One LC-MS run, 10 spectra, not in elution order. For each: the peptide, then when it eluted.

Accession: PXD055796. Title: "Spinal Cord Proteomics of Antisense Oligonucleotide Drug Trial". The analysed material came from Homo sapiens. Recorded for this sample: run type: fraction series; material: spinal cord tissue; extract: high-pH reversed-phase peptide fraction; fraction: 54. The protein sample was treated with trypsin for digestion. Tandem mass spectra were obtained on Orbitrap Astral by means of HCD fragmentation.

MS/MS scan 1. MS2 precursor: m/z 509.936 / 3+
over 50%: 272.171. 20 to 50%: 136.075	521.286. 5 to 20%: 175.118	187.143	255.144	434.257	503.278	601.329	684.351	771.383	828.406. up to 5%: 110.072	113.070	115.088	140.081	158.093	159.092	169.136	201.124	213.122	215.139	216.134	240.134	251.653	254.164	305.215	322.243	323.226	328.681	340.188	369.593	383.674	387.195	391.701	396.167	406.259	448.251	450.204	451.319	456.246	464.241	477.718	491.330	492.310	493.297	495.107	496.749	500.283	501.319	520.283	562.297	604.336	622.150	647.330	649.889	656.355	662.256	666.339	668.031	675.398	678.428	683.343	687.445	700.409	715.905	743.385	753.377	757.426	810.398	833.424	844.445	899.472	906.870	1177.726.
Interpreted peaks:
  175.12 y1
  272.17 y2
  387.20 y3
  500.28 y4
  601.33 y5
  700.41 y6
  757.43 y7
  844.45 y8
  434.26 b1
  521.29 b2
  684.35 b3
  771.38 b4
  828.41 b5
  158.09 y1-NH3
  255.14 y2-NH3
  503.28 b2-H2O
  666.34 b3-H2O
  753.38 b4-H2O
  810.40 b5-H2O
  406.26 a1
  493.30 a2
  656.36 a3
  743.39 a4
  187.14 internal TL-CO
  201.12 internal VT
  215.14 internal TL
  136.08 immonium Y
  305.22 tag ion
Peptide call: [TMTpro]-ESYSGVTLDPR
Assignment confidence: high, 99%
Alternative assignments: none in contention
RT (min): 4.2

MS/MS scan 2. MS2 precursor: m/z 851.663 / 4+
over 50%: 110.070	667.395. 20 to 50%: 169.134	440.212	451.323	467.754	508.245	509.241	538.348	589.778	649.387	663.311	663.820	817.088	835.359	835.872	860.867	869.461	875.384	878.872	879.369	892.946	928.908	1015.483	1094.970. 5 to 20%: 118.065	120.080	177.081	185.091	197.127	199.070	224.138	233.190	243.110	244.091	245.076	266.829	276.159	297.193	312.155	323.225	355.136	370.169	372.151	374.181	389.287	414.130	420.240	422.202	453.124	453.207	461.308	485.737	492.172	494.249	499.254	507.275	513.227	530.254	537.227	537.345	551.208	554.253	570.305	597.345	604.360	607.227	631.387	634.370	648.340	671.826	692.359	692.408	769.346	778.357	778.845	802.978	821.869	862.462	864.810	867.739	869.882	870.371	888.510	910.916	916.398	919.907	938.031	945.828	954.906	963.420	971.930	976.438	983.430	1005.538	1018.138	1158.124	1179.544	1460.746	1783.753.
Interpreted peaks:
  451.32 y1
  538.35 y2
  667.40 y3
  420.24 b1
  507.28 b2
  692.36 b4
  1015.48 b6
  508.25 b6^2+
  589.78 b7^2+
  663.31 b8^2+
  778.36 b10^2+
  835.36 b11^2+
  878.87 b12^2+
  971.93 b14^2+
  649.39 y3-H2O
  1005.54 y6-NH3
  769.35 b10-H2O^2+
  869.88 b12-H2O^2+
  870.37 b12-NH3^2+
  919.91 b13-NH3^2+
  963.42 b14-NH3^2+
  372.15 internal ENQ
  440.21 internal PVNE
  492.17 internal FDDN
  554.25 internal PVNEN
  110.07 immonium H
  120.08 immonium F
  879.37 b12^2+ 13C
Peptide call: [TMTpro]-DSGQWHYFDDNSVSPVNENQIESK[TMTpro]
Assignment confidence: high, 99%
Alternative assignments: none in contention
RT (min): 8.3

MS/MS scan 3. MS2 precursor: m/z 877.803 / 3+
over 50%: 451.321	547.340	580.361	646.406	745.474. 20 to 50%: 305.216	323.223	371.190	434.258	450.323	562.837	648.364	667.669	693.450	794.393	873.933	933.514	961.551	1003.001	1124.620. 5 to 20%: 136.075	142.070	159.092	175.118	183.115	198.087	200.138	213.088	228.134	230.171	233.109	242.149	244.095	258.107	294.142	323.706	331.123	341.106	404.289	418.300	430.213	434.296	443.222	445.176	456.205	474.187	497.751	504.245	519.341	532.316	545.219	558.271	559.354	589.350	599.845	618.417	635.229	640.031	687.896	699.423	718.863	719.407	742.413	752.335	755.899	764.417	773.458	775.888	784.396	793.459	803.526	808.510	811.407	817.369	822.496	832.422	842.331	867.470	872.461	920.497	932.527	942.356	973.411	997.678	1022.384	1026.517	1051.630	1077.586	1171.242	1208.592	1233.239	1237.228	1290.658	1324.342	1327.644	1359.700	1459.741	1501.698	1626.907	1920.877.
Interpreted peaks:
  451.32 y1
  580.36 y2
  693.45 y3
  822.50 y4
  532.32 y6^2+
  589.35 y7^2+
  434.26 b1
  547.34 b2
  646.41 b3
  745.47 b4
  961.55 b6
  1124.62 b7
  434.30 y1-NH3
  932.53 y5-H2O
  933.51 y5-NH3
  519.34 a2
  618.42 a3
  331.12 internal SDQ
  371.19 internal LQE
  136.08 immonium Y
  305.22 tag ion
Peptide call: [TMTpro]-EIVVTDYSDQNLQELEK[TMTpro]
Assignment confidence: high, 99%
Alternative assignments: none in contention
RT (min): 10.3

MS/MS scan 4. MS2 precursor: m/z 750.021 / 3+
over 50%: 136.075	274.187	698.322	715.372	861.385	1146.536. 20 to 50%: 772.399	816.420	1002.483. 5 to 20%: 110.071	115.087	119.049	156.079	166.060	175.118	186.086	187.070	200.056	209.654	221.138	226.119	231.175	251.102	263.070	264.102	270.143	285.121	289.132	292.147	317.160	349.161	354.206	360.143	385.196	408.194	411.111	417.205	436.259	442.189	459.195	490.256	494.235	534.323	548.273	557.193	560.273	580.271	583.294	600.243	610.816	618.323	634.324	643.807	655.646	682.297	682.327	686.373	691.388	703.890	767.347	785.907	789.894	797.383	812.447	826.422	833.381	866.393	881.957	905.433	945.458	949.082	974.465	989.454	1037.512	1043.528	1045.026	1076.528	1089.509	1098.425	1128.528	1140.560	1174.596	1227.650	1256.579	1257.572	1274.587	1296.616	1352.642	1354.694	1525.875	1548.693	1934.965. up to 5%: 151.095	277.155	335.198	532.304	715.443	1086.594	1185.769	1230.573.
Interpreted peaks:
  175.12 y1
  274.19 y2
  490.26 y4
  618.32 y5
  715.37 y6
  816.42 y7
  945.46 y8
  1002.48 y9
  1089.51 y10
  1146.54 y11
  1274.59 y12
  833.38 y15^2+
  436.26 b1
  583.29 b2
  698.32 b3
  861.39 b4
  974.47 b5
  1128.53 y11-H2O
  1256.58 y12-H2O
  1257.57 y12-NH3
  797.38 b4-CH4SO
  186.09 internal QG
  187.07 internal GE
  226.12 internal PQ
  263.07 internal M[Oxidation]D
  277.16 internal YL
  442.19 internal PQTD
  136.08 immonium Y
Peptide call: [TMTpro]-MM[Oxidation]DYLQGSGETPQTDVR
Assignment confidence: fairly high, 90%
Alternative assignments: [TMTpro]-M[Oxidation]MDYLQGSGETPQTDVR (very low, 5%)
The peaks do not settle the modification site.
RT (min): 5.6

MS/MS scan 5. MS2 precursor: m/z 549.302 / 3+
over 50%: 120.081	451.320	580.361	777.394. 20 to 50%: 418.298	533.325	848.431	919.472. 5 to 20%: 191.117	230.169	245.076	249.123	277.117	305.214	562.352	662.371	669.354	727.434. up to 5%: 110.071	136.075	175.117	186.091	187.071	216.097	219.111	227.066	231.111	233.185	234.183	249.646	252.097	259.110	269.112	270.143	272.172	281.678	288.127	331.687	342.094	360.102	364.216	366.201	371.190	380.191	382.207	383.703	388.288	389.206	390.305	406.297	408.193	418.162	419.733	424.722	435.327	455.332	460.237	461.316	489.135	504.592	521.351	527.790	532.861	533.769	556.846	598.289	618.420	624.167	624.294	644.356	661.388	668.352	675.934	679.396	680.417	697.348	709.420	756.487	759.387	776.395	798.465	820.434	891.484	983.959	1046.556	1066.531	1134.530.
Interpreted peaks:
  451.32 y1
  580.36 y2
  727.43 y3
  364.22 y3^2+
  798.47 y4
  418.30 b1
  533.33 b2
  662.37 b3
  777.39 b4
  848.43 b5
  919.47 b6
  1066.53 b7
  562.35 y2-H2O
  281.68 y2-H2O^2+
  709.42 y3-H2O
  644.36 b3-H2O
  759.39 b4-H2O
  390.31 a1
  820.43 a5
  187.07 internal DA
  191.12 internal AF-CO
  219.11 internal AF
  227.07 internal DE-H2O
  245.08 internal DE
  249.12 internal FE-CO
  277.12 internal FE
  342.09 internal DED-H2O
  360.10 internal DED
  120.08 immonium F
  305.21 tag ion
Peptide call: [TMTpro]-LDEDAAFEK[TMTpro]
Assignment confidence: high, 99%
Alternative assignments: none in contention
RT (min): 6.6

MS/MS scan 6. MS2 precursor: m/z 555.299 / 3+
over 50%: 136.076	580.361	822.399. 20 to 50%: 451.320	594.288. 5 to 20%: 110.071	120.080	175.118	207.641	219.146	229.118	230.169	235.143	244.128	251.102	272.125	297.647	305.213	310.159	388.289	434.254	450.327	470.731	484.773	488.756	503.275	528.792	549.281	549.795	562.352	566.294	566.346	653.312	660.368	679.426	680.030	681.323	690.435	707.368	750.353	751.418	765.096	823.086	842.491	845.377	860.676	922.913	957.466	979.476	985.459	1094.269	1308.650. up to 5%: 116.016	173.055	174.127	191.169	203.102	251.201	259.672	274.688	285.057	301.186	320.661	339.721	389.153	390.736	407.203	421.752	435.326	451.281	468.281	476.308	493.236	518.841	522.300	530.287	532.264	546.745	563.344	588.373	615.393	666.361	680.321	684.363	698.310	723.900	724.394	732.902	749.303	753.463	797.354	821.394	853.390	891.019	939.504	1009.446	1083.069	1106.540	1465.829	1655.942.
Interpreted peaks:
  451.32 y1
  580.36 y2
  679.43 y3
  842.49 y4
  421.75 y4^2+
  434.25 b1
  594.29 b2
  707.37 b3
  822.40 b4
  985.46 b5
  562.35 y2-H2O
  563.34 y2-NH3
  939.50 y5-H2O
  566.29 a2
  957.47 a5
  229.12 internal ID
  136.08 immonium Y
  305.21 tag ion
Peptide call: [TMTpro]-EC[Carbamidomethyl]IDYVEK[TMTpro]
Assignment confidence: high, 99%
Alternative assignments: none in contention
RT (min): 5.1

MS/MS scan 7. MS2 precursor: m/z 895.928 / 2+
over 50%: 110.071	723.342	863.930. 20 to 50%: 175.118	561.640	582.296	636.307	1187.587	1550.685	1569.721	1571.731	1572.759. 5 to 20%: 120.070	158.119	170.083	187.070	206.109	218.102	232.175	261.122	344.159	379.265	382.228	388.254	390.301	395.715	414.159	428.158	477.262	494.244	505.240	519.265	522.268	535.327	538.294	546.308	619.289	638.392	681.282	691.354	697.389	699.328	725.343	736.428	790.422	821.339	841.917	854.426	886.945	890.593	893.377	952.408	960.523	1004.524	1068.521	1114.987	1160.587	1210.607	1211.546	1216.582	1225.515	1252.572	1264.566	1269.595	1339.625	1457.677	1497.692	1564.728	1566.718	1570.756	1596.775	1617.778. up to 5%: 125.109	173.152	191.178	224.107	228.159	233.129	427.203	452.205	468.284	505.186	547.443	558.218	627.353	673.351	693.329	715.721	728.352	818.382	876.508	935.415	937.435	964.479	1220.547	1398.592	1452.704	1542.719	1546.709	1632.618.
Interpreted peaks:
  175.12 y1
  522.27 y4
  636.31 y5
  723.34 y6
  937.44 y8
  1252.57 y11
  1339.63 y12
  854.43 b5
  1068.52 b7
  1269.60 b9
  505.24 y4-NH3
  619.29 y5-NH3
  821.34 y7-NH3
  691.35 b4-CH4SO
  790.42 b5-CH4SO
  1004.52 b7-CH4SO
  863.93 precursor-CH4SO^2+
  414.16 internal DSNP
Peptide call: [TMTpro]-M[Oxidation]SSEVVDSNPYSR
Assignment confidence: high, 99%
Alternative assignments: none in contention
RT (min): 2.3

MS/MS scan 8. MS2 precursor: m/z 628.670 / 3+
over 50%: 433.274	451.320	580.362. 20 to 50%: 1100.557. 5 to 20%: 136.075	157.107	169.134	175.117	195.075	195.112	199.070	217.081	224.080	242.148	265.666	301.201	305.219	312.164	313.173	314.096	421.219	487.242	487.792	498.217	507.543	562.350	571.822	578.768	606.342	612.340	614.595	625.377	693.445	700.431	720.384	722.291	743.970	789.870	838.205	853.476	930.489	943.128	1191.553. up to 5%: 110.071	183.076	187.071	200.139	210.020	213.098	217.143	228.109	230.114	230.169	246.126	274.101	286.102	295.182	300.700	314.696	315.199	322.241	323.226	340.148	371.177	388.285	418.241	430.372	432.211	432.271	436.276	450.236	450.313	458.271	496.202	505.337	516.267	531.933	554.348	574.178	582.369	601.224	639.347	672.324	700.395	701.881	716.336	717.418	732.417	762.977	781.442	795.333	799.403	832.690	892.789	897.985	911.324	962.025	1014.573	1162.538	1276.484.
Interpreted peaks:
  451.32 y1
  580.36 y2
  693.45 y3
  853.48 y4
  433.27 b1
  700.43 b4
  930.49 b6
  1191.55 b8
  562.35 y2-H2O
  418.24 y4-H2O^2+
  498.22 internal PVADD
Peptide call: [TMTpro]-QPVADDTC[Carbamidomethyl]LEK[TMTpro]
Assignment confidence: high, 99%
Alternative assignments: none in contention
RT (min): 4.4

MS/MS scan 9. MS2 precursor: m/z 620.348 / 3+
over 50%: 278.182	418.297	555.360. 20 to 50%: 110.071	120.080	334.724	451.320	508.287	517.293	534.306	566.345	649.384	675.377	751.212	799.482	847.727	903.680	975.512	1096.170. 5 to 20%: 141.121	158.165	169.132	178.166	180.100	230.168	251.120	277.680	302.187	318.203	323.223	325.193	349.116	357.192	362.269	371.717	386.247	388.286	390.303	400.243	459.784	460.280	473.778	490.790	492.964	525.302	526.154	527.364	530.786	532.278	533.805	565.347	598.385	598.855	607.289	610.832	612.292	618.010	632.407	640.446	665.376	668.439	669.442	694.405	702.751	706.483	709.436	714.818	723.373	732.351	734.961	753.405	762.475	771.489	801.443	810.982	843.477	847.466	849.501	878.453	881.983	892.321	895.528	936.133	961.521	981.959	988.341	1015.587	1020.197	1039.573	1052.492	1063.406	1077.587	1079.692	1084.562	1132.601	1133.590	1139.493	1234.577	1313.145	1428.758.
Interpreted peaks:
  451.32 y1
  566.35 y2
  357.19 y3^2+
  530.79 y6^2+
  418.30 b1
  555.36 b2
  278.18 b2^2+
  668.44 b3
  334.72 b3^2+
  799.48 b4
  400.24 b4^2+
  473.78 b5^2+
  517.29 b6^2+
  649.38 y3-CH4SO
  325.19 y3-CH4SO^2+
  849.50 y5-CH4SO
  508.29 b6-H2O^2+
  390.30 a1
  527.36 a2
  640.45 a3
  771.49 a4
  110.07 immonium H
  120.08 immonium F
Peptide call: [TMTpro]-LHLMFSLM[Oxidation]DK[TMTpro]
Assignment confidence: high, 99%
Alternative assignments: none in contention
RT (min): 10.4

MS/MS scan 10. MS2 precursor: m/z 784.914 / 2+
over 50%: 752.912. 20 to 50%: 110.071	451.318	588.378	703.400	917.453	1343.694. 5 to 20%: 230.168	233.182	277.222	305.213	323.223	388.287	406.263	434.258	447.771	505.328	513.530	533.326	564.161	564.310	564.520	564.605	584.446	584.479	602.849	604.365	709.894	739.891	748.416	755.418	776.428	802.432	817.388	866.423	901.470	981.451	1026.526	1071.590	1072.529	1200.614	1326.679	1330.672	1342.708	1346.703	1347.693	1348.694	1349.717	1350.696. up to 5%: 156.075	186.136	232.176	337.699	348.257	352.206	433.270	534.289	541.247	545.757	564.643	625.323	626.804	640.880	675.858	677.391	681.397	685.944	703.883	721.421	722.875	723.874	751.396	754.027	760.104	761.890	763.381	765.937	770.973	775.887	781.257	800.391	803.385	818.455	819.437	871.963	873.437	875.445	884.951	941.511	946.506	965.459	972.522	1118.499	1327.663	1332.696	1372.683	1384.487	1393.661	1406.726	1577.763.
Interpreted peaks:
  451.32 y1
  588.38 y2
  703.40 y3
  965.46 y5
  434.26 b1
  533.33 b2
  604.37 b3
  751.40 b4
  866.42 b5
  981.45 b6
  1118.50 b7
  901.47 y5-CH4SO
  917.45 b6-CH4SO
  406.26 a1
  505.33 a2
  752.91 precursor-CH4SO^2+
  110.07 immonium H
  305.21 tag ion
Peptide call: [TMTpro]-EVAM[Oxidation]DDHK[TMTpro]
Assignment confidence: high, 98%
Alternative assignments: none in contention
RT (min): 1.6